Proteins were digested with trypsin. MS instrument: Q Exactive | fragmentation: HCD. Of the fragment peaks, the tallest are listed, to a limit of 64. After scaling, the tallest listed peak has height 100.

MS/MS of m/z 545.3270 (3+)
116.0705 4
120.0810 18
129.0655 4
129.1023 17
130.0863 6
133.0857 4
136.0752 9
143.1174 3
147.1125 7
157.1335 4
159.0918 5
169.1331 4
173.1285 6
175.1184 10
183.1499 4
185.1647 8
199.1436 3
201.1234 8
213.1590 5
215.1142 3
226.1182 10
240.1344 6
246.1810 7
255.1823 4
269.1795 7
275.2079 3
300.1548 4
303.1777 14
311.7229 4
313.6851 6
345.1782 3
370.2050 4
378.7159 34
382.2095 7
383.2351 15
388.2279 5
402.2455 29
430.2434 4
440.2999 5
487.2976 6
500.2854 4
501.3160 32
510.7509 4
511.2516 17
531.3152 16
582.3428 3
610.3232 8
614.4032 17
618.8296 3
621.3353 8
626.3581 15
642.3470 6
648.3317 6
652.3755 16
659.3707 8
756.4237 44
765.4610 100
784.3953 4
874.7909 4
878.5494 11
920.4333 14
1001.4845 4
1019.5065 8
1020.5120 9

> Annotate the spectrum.
147.11: y1+; 246.18: y2+; 531.32: y5+; 659.37: y6+; 756.42: y7+; 378.72: y7++; 440.30: b4+; 269.18: b5++; 765.46: b7+; 383.24: b7++; 878.55: b8+; 129.10: y1-H2O+; 130.09: y1-NH3+; 642.35: y6-NH3+; 370.21: y7-NH3++; 143.12: a2+; 226.12: int(PQ); 382.21: int(PQGV); 511.25: int(PQGVE); 610.32: int(PQGVEV)

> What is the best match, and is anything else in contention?
IGRLPIDIPQGVEVK (confident)
Apparently also in the isolation window: EKFIESADVLVVAGR, 3+, precursor 544.97. Ions: 175.12: y1+; 303.18: y3+; 402.25: y4+; 501.32: y5+; 920.43: b8+; 1019.51: b9+